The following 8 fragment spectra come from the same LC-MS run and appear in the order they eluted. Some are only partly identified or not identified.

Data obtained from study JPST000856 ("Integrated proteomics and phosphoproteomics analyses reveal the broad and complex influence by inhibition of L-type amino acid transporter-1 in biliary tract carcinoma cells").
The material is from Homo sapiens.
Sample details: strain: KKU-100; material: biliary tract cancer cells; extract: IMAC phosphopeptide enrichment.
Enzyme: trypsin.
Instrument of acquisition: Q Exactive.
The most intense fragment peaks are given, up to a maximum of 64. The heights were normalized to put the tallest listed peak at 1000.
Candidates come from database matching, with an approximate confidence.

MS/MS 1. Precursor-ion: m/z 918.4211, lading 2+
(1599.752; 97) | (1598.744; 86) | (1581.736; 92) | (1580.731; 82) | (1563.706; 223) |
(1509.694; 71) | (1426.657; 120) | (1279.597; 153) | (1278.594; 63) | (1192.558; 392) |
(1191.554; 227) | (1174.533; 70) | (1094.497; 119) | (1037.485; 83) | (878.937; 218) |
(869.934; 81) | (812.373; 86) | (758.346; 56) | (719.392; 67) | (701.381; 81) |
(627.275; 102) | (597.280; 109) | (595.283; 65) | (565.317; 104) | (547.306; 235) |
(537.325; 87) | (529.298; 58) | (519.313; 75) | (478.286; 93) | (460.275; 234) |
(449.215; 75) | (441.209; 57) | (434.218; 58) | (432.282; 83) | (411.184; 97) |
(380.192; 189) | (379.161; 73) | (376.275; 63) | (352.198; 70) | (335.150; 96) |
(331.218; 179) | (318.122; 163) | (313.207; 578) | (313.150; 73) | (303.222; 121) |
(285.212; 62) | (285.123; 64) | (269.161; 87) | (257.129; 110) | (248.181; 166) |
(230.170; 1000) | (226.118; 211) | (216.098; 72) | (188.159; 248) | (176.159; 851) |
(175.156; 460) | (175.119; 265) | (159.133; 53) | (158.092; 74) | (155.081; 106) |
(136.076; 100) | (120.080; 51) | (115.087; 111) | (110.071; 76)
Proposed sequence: [+229.1629]-T[+79.9663]FSPGPQSQYVC[+57.0215]R
Estimated probability: 70%
Next best: [+229.1629]-TFS[+79.9663]PGPQSQYVC[+57.0215]R (prob. 25%)
The fragments leave the site open.
Ion assignments, taking the likeliest candidate: y1 175.119 | y2 335.150 | y3 434.218 | y4 597.280 | y6 812.373 | y8 1037.485 | y9 1094.497 | y10 1191.554 | y11 1278.594 | b1 411.184 | y1-NH3 158.092 | y2-NH3 318.122 | y10-NH3 1174.533 | b2-H3PO4 460.275 | b3-H3PO4 547.306 | b3-H2O 627.275 | b5-H3PO4 701.381 | PQS internal 313.150 | SQY internal 379.161 | PGPQ internal 380.192 | PQSQ internal 441.209 | PGPQSQ internal 595.283 | immonium F 120.080 | immonium Y 136.076 | cleaved tag 230.170

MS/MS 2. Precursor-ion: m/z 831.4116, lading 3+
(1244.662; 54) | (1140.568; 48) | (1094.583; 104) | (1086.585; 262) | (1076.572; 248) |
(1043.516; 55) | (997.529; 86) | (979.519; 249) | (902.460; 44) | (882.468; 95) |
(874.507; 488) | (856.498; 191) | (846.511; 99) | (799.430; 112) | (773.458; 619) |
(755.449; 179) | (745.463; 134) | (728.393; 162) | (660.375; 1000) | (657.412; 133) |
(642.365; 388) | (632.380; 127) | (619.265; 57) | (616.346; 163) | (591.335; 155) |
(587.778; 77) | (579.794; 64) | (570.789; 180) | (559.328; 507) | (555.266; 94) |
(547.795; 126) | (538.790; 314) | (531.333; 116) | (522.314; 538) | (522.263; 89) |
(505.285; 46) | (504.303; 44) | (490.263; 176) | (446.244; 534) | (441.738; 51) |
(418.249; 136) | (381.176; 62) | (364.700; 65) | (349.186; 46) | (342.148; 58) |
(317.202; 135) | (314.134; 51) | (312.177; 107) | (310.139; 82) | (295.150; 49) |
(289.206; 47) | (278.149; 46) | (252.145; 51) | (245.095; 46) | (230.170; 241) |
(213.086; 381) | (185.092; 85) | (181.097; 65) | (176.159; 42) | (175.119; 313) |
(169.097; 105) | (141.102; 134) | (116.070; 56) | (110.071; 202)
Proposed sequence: [+229.1629]-SELTLTPDPAPPM[+15.9949]AHS[+79.9663]PLHR
Estimated probability: 99%
PTMs: a TMT 6/10/11-plex tag on the N-terminus, oxidation on M13 and phosphorylation on S16 | Monoisotopic mass: 2491.2134 Da
Ion assignments: y1 175.119 | y2 312.177 | y4 522.314 | b1 317.202 | b2 446.244 | b3 559.328 | b4 660.375 | b5 773.458 | b6 874.507 | b8 1086.585 | b15^2+ 902.460 | y2-NH3 295.150 | y4-H2O 504.303 | y4-NH3 505.285 | y5-H3PO4 591.335 | y6-H3PO4 728.393 | y6-H3PO4^2+ 364.700 | y7-H3PO4 799.430 | y9-H3PO4 1043.516 | y9-H3PO4^2+ 522.263 | y10-H3PO4 1140.568 | y10-H3PO4^2+ 570.789 | b4-H2O 642.365 | b5-H2O 755.449 | b6-H2O 856.498 | a1 289.206 | a2 418.249 | a3 531.333 | a4 632.380 | a5 745.463 | a6 846.511 | PA-CO internal 141.102 | PA internal 169.097 | PD-CO internal 185.092 | PD internal 213.086 | PM[+15.9949] internal 245.095 | PDP internal 310.139 | TPD internal 314.134 | PPM[+15.9949] internal 342.148 | PDPA internal 381.176 | immonium H 110.071 | cleaved tag 230.170

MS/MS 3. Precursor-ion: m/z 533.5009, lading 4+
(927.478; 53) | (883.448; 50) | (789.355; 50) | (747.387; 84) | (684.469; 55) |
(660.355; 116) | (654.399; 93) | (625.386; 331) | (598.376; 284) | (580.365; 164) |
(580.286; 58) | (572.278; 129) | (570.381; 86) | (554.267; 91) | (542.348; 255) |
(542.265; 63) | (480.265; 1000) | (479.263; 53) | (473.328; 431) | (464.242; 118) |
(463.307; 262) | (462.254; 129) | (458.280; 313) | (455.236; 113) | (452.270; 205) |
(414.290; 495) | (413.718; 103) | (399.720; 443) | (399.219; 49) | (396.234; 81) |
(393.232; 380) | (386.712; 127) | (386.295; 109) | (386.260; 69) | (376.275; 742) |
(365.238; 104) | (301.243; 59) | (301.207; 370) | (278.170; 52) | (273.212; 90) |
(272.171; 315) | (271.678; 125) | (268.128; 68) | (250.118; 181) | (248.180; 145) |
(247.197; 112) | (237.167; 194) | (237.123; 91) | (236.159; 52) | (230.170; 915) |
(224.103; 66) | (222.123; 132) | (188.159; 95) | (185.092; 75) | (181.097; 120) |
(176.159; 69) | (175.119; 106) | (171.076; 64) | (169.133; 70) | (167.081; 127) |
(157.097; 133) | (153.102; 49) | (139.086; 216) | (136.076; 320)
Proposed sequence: [+229.1629]-YSPTS[+79.9663]PTYSPTS[+79.9663]PK[+229.1629]
Estimated probability: 35%
Next best: [+229.1629]-YSPTSPTYS[+79.9663]PTS[+79.9663]PK[+229.1629] (prob. 25%); [+229.1629]-YSPTSPTYSPT[+79.9663]S[+79.9663]PK[+229.1629] (prob. 10%); [+229.1629]-YSPT[+79.9663]SPTYSPTS[+79.9663]PK[+229.1629] (prob. 5%)
The fragments leave the site open.
Ion assignments, taking the likeliest candidate: y1 376.275 | y2 473.328 | y2^2+ 237.167 | b1 393.232 | b2 480.265 | y3-H3PO4 542.348 | y3-H3PO4^2+ 271.678 | b2-H2O 462.254 | b4-H2O 660.355 | b5-H3PO4 747.387 | a1 365.238 | a2 452.270 | immonium Y 136.076 | cleaved tag 230.170

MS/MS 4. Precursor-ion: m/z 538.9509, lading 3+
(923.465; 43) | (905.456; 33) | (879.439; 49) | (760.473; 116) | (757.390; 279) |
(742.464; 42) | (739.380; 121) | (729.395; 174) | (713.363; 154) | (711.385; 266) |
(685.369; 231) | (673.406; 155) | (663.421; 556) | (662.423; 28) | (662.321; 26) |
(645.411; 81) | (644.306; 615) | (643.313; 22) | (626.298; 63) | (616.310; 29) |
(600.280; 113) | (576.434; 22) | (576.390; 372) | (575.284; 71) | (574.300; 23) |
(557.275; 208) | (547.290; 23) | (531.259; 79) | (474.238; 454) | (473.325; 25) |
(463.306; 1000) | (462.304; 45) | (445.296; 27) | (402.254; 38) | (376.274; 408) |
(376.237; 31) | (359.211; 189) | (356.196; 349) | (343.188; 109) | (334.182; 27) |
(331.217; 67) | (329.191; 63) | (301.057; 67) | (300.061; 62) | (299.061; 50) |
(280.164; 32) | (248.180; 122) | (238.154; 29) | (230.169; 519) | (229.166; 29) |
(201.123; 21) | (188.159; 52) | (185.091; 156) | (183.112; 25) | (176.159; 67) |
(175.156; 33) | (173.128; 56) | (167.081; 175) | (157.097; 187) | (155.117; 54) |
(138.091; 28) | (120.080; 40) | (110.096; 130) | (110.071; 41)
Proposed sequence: [+229.1629]-EDTS[+79.9663]LPSLSK[+229.1629]
Estimated probability: 98%
PTMs: a TMT 6/10/11-plex tag on the N-terminus, phosphorylation on S4 and a TMT 6/10/11-plex tag on K10 | Monoisotopic mass: 1613.8319 Da
Ion assignments: y1 376.274 | y2 463.306 | y3 576.390 | y4 663.421 | y5 760.473 | b1 359.211 | b2 474.238 | b3 575.284 | y2-H2O 445.296 | y4-H2O 645.411 | y5-H2O 742.464 | b3-H2O 557.275 | b4-H3PO4 644.306 | b5-H3PO4 757.390 | a1 331.217 | a3 547.290 | PS-CO internal 157.097 | PS-H2O internal 167.081 | SL-CO internal 173.128 | SL-H2O internal 183.112 | PS internal 185.091 | SL internal 201.123 | cleaved tag 230.169

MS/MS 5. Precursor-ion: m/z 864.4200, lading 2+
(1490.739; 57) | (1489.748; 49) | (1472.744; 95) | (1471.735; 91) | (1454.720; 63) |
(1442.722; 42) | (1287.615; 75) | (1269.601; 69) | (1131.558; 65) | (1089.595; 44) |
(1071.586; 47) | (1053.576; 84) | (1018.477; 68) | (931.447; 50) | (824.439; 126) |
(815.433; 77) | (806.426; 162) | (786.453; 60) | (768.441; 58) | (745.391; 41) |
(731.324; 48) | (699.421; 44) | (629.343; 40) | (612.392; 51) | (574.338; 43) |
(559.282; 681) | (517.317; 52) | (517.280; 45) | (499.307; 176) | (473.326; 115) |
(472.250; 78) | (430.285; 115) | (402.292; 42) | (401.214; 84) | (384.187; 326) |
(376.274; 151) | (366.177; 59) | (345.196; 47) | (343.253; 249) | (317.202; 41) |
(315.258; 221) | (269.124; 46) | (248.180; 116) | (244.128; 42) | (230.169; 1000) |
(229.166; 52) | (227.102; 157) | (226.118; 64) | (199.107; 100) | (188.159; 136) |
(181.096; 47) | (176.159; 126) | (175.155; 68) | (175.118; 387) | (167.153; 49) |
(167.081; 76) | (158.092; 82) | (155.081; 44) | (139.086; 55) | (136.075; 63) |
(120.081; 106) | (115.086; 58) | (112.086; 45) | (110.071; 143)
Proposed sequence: [+229.1629]-LSS[+79.9663]LSSLGDSAPER
Estimated probability: 85%
PTMs: a TMT 6/10/11-plex tag on the N-terminus and phosphorylation on S3 | Monoisotopic mass: 1726.8342 Da
Ion assignments: y1 175.118 | y3 401.214 | y4 472.250 | y5 559.282 | y7 731.324 | y9 931.447 | y10 1018.477 | y11 1131.558 | b1 343.253 | b2 430.285 | y1-NH3 158.092 | y3-NH3 384.187 | y13-H3PO4 1287.615 | b3-H3PO4 499.307 | b4-H3PO4 612.392 | b5-H3PO4 699.421 | b6-H3PO4 786.453 | b9-H3PO4 1071.586 | a1 315.258 | a2 402.292 | precursor-H3PO4^2+ 815.433 | PE-CO internal 199.107 | PE internal 227.102 | immonium R-NH3 112.086 | cleaved tag 230.169

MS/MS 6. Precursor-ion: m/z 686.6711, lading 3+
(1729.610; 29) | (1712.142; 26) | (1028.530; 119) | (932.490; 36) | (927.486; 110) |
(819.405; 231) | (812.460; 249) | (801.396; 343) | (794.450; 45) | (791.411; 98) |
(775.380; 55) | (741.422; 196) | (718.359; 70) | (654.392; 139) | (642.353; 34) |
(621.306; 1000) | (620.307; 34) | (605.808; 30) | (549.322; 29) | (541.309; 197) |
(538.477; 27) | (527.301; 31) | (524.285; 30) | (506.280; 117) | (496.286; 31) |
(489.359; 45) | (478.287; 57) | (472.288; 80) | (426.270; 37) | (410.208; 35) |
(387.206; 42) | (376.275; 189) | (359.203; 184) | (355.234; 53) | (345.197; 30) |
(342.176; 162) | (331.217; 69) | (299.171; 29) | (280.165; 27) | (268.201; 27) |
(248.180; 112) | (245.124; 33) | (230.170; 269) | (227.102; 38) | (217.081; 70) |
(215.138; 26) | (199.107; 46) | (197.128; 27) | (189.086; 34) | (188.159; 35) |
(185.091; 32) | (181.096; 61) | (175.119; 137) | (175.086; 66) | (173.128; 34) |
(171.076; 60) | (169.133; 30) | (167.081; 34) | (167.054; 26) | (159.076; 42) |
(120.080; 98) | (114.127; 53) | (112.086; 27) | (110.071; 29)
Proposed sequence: [+229.1629]-EFDPTITDASLS[+79.9663]LPSR
Estimated probability: 99%
PTMs: a TMT 6/10/11-plex tag on the N-terminus and phosphorylation on S12 | Monoisotopic mass: 2056.9921 Da
Ion assignments: y1 175.119 | y3 359.203 | y4 472.288 | y11^2+ 620.307 | b2 506.280 | b3 621.306 | b4 718.359 | b5 819.405 | b6 932.490 | y2-NH3 245.124 | y3-NH3 342.176 | y5-H3PO4 541.309 | y6-H3PO4 654.392 | y7-H3PO4 741.422 | y8-H3PO4 812.460 | y9-H3PO4 927.486 | y10-H3PO4 1028.530 | b5-H2O 801.396 | a1 331.217 | a2 478.287 | a5 791.411 | AS internal 159.076 | PS-H2O internal 167.081 | PT-H2O internal 181.096 | PS internal 185.091 | TD-CO internal 189.086 | TI-H2O internal 197.128 | PT internal 199.107 | TI internal 215.138 | TD internal 217.081 | immonium R-NH3 112.086 | immonium F 120.080 | cleaved tag 230.170

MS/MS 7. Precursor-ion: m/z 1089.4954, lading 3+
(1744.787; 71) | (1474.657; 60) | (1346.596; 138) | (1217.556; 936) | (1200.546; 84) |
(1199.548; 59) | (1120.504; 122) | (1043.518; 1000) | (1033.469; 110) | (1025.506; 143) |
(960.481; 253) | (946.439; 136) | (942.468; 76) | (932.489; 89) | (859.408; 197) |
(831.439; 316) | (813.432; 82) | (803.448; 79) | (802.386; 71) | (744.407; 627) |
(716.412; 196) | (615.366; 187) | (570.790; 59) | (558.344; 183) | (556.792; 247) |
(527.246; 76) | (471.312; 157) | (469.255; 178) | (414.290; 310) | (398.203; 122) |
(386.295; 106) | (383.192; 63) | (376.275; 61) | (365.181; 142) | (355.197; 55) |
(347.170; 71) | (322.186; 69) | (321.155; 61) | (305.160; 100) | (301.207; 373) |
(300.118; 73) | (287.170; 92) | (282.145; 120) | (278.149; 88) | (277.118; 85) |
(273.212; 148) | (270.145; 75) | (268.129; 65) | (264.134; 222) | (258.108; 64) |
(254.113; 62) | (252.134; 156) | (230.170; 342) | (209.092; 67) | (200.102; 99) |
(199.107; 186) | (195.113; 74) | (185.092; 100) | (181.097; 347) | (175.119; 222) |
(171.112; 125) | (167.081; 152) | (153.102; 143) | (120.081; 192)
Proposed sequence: [+229.1629]-AIGSGESET[+79.9663]PPSTPTAQEPSSSGGFEFFR
Estimated probability: 95%
PTMs: a TMT 6/10/11-plex tag on the N-terminus and phosphorylation on T9 | Monoisotopic mass: 3265.4655 Da
Ion assignments: y1 175.119 | y2 322.186 | y3 469.255 | y6 802.386 | y7 859.408 | y8 946.439 | y9 1033.469 | y10 1120.504 | y11 1217.556 | y12 1346.596 | y13 1474.657 | b1 301.207 | b2 414.290 | b3 471.312 | b4 558.344 | b5 615.366 | b6 744.407 | b7 831.439 | b8 960.481 | y2-NH3 305.160 | y11-H2O 1199.548 | b7-H2O 813.432 | b8-H2O 942.468 | b9-H3PO4 1043.518 | a1 273.212 | a2 386.295 | a6 716.412 | a7 803.448 | a8 932.489 | PS-H2O internal 167.081 | IG internal 171.112 | TP-H2O internal 181.097 | PS internal 185.092 | PP internal 195.113 | TP internal 199.107 | AQ internal 200.102 | PTA-H2O internal 252.134 | QE internal 258.108 | PPS-H2O internal 264.134 | PTA internal 270.145 | FE internal 277.118 | PPS internal 282.145 | PPST internal 383.192 | PTAQ internal 398.203 | PTAQE internal 527.246 | immonium F 120.081 | cleaved tag 230.170 | y11-H2O isotope 1200.546

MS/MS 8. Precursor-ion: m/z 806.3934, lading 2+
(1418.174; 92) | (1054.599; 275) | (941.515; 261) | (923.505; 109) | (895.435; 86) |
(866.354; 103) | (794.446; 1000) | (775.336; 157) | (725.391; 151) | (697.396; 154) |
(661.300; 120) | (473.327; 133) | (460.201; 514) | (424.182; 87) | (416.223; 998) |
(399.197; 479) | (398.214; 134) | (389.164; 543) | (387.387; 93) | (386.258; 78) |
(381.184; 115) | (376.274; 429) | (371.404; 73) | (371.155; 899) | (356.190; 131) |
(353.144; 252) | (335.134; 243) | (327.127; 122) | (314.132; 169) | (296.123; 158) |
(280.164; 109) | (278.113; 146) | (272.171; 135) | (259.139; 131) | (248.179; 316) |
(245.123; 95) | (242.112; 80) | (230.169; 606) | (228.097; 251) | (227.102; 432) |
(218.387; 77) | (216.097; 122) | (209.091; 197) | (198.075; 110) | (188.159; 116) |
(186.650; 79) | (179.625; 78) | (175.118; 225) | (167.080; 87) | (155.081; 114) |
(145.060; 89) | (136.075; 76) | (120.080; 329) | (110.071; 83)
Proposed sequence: [+42.0106]-TTSGALFPS[+79.9663]LVPGSR
Estimated probability: 99%
PTMs: acetylation on the N-terminus and phosphorylation on S9 | Monoisotopic mass: 1610.7705 Da
Ion assignments: y1 175.118 | y4 416.223 | b4 389.164 | b5 460.201 | y2-NH3 245.123 | y4-H2O 398.214 | y4-NH3 399.197 | y7-H3PO4 697.396 | y8-H3PO4 794.446 | y9-H3PO4 941.515 | y10-H3PO4 1054.599 | b2-H2O 227.102 | b3-H2O 314.132 | b4-H2O 371.155 | SG internal 145.060 | PG internal 155.081 | SGA internal 216.097 | PGS internal 242.112 | immonium F 120.080